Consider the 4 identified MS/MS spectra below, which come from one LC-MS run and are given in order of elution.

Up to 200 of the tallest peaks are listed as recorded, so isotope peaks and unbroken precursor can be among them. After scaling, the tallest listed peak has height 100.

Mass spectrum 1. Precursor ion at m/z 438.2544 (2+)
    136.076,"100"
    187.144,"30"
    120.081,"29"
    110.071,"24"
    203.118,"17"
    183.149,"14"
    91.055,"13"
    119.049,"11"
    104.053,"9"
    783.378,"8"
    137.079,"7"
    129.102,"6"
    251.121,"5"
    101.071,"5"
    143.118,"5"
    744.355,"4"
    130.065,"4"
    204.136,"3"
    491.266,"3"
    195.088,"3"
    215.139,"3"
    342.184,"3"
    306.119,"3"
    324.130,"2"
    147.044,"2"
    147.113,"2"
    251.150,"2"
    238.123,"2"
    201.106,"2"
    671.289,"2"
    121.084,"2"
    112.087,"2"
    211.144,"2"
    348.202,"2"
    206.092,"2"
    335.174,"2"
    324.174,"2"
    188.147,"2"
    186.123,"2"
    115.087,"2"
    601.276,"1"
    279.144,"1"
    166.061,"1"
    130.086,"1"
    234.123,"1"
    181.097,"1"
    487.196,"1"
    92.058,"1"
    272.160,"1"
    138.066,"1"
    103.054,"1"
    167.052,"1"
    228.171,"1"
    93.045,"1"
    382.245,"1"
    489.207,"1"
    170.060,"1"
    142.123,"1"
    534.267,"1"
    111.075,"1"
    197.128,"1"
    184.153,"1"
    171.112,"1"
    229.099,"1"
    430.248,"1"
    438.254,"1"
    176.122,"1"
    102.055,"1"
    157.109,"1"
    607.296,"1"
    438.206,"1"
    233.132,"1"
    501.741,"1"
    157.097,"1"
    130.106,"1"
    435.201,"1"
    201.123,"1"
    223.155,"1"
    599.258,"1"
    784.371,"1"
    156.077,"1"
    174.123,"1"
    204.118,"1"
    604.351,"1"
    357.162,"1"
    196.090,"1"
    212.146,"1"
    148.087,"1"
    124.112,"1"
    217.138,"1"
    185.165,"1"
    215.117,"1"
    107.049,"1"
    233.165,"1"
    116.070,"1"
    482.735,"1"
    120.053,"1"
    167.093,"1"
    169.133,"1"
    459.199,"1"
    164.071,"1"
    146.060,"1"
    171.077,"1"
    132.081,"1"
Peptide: TLGIVGMGK (99%)
Formula: C38H70N10O11S; Monoisotopic mass: 874.4946 Da; Source protein: D-isomer specific 2-hydroxyacid dehydrogenase, NAD binding domain protein (BG04_1966, A0A0B6AJ63)
Peak labels:
  104.053 immonium M
  129.102 y1-H2O
  130.086 y1-NH3
  130.106 y1-H2O iso1
  147.113 y1
  186.123 y2-H2O
  187.144 a2
  188.147 a2 iso1
  197.128 b2-H2O
  204.136 y2
  215.139 b2
  272.160 b3
  335.174 y3
  438.254 precursor²⁺
  491.266 y5
  604.351 y6

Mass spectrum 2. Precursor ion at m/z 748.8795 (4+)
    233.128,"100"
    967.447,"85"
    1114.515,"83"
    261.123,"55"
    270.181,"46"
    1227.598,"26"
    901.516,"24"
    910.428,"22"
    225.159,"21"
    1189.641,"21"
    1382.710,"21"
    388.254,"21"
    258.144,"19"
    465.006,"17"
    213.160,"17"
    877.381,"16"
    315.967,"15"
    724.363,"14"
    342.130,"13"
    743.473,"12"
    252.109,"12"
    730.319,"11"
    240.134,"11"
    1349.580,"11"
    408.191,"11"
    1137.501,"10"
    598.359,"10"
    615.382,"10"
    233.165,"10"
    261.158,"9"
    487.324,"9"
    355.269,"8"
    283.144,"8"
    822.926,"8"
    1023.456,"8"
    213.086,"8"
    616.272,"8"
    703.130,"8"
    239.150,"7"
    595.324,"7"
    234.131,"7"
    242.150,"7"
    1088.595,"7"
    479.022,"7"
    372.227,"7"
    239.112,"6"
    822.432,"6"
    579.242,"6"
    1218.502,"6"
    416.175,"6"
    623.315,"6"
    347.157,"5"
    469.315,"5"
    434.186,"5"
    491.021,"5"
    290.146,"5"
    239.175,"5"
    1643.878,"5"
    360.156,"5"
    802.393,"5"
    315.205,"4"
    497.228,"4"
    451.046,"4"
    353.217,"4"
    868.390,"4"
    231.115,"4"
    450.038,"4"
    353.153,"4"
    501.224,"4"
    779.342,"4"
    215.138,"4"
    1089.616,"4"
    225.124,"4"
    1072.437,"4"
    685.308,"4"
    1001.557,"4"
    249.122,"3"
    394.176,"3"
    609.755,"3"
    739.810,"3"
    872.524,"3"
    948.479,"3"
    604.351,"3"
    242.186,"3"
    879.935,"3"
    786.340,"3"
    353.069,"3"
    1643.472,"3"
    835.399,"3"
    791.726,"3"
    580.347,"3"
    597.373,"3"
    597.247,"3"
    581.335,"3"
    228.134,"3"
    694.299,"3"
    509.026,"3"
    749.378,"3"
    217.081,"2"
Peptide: IVPYFTEFTHNPDEITSEEKQVLQK (90%)
Formula: C136H206N32O44; Monoisotopic mass: 2991.4866 Da; Source protein: Glycosyl transferases group 1 family protein (BG04_3407, A0A0B6ADU0)
Peak labels:
  213.160 b2
  258.144 y2-NH3
  388.254 y3
  469.315 y4-H2O
  487.324 y4
  595.324 y10²⁺
  598.359 y5-NH3
  615.382 y5
  743.473 y6
  791.726 y20³⁺
  822.432 y14²⁺
  822.926 y14²⁺ iso1
  872.524 y7
  1001.557 y8
  1088.595 y9
  1189.641 y10
Likely co-fragmented peptide: IGVLFGGETGLYDR, charge 2, m/z 748.89; its peaks: b3 270.181, y2 290.146, y5 623.315, y6 724.363, y8 910.428, y9 967.447, y10 1114.515, y11 1227.598

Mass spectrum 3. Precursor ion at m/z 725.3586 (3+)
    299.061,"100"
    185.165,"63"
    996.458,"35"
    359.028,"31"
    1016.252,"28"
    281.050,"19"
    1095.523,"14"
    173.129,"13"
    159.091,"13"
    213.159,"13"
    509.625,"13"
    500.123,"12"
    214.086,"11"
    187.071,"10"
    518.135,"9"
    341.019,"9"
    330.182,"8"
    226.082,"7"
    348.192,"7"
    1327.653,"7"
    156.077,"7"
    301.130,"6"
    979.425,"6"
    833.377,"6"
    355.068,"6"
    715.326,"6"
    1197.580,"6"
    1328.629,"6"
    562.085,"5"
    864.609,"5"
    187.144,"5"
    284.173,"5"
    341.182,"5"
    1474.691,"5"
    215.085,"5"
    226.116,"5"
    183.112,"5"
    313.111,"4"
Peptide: VLTGESLFMTVYTNNGYHK (90%)
Formula: C98H148N24O30S; Monoisotopic mass: 2173.0514 Da; Source protein: Mitochondrial biogenesis AIM24 family protein (BG04_1883, A0A0B6AMU4)
Peak labels:
  185.165 a2
  213.159 b2
  284.173 y2
  330.182 int(SLF-H2O)
  348.192 int(SLF)
  715.326 y6-NH3
  833.377 y7
  979.425 y8-NH3
  996.458 y8
  1095.523 y9
  1474.691 y12

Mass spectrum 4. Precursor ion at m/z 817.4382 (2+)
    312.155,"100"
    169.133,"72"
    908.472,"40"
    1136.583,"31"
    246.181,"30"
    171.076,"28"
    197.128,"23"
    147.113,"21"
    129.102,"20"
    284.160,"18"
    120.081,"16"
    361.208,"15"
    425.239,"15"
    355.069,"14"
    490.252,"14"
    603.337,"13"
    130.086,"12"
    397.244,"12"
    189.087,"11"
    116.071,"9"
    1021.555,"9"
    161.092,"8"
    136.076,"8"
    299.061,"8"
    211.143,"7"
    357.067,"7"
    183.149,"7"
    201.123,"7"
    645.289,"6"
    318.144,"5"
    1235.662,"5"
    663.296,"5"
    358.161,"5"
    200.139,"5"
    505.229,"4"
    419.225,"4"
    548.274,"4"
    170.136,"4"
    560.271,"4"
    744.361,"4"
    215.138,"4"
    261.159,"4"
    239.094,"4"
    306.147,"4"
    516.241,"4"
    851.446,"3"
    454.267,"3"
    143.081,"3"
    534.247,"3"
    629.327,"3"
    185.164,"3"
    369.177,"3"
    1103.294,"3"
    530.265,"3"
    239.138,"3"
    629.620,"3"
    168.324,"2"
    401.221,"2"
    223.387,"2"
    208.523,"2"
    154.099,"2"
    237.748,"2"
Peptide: STLPVDIGTFLEDVK (99%)
Formula: C74H120N16O25; Monoisotopic mass: 1632.8611 Da; Source protein: Tryptophan synthase alpha chain (trpA, A0A0B6AB68)
Peak labels:
  120.081 immonium F
  129.102 y1-H2O
  130.086 y1-NH3
  147.113 y1
  161.092 a2
  171.076 b2-H2O
  189.087 b2
  246.181 y2
  284.160 b3-H2O
  306.147 int(GTF)
  312.155 int(PVD)
  358.161 int(LED)
  361.208 y3
  425.239 int(LPVD)
  490.252 y4
  505.229 int(FLED)
  603.337 y5
  851.446 y7
  908.472 y8
  1021.555 y9
  1136.583 y10
  1235.662 y11

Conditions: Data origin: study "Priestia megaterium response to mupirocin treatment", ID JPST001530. Taxonomy: Priestia megaterium NBRC 15308 = ATCC 14581. Sample conditions: strain: NBRC 15308 (ATCC 14581). enzyme=trypsin. Note that the instrument was Q Exactive.